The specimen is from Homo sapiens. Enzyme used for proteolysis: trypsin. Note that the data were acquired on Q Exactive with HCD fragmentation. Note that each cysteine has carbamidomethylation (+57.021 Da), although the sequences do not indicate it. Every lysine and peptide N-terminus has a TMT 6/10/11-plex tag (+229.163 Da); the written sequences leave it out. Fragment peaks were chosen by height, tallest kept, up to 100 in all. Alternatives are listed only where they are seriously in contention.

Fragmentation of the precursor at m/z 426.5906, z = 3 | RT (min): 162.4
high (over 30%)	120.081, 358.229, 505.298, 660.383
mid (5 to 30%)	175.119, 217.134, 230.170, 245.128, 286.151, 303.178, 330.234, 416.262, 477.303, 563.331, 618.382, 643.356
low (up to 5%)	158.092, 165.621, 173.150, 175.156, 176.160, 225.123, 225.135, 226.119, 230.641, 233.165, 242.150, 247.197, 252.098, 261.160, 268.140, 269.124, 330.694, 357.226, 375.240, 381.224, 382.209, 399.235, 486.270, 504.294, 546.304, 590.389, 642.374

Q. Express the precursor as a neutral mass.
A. 1276.750 Da [(m/z − 1.00728) × 3].

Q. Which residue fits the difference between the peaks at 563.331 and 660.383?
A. Gap 97.052: proline (P), residue mass 97.053.

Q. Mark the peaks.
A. 175.119 (y1 +R), 303.178 (y2 +Q), 416.262 (y3 +L), 563.331 (y4 +F), 660.383 (y5 +P), 330.694 (y5(2+)), 358.229 (b1 +Q), 505.298 (b2 +F), 618.382 (b3 +L), 158.092 (y1-NH3), 286.151 (y2-NH3), 399.235 (y3-NH3), 546.304 (y4-NH3), 643.356 (y5-NH3), 330.234 (a1), 477.303 (a2), 590.389 (a3), 217.134 (int. PF-CO), 233.165 (int. FL-CO), 242.150 (int. LQ), 245.128 (int. PF), 261.160 (int. FL), 486.270 (int. PFLQ), 120.081 (imm F), 230.170 (whole tag)

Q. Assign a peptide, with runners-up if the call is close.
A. QFLPFLQR [99%]